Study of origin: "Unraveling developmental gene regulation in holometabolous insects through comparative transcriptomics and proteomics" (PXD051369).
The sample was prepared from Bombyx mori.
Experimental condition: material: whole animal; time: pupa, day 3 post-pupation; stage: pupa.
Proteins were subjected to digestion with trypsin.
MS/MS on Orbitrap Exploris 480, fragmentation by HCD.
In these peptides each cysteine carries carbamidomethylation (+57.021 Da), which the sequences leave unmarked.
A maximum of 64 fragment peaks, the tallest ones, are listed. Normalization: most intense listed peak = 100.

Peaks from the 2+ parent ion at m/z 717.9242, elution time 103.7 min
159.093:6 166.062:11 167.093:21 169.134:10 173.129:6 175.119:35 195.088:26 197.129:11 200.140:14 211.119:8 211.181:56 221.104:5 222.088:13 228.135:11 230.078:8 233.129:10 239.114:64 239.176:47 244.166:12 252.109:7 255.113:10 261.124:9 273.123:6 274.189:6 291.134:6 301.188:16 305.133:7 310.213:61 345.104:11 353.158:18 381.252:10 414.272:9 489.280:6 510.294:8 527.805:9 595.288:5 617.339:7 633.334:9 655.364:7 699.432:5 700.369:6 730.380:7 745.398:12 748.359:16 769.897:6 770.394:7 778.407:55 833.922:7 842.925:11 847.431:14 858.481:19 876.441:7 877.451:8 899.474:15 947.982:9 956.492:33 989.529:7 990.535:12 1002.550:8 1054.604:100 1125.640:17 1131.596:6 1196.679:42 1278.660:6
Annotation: y1 = 175.119 | y5 = 489.280 | y6 = 617.339 | y7 = 745.398 | y8 = 858.481 | y10 = 1054.604 | y10 2+ = 527.805 | y11 = 1125.640 | y12 = 1196.679 | b2 = 239.176 | b3 = 310.213 | b4 = 381.252 | a2 = 211.181 | internal PV-CO = 169.134 | internal PV = 197.129 | internal GAV = 228.135
Possible identities: {"[Delta:H(2)C(2)]-VLAAPVLQQGAVSR": "80%"}
Precursor neutral mass: 1433.834 Da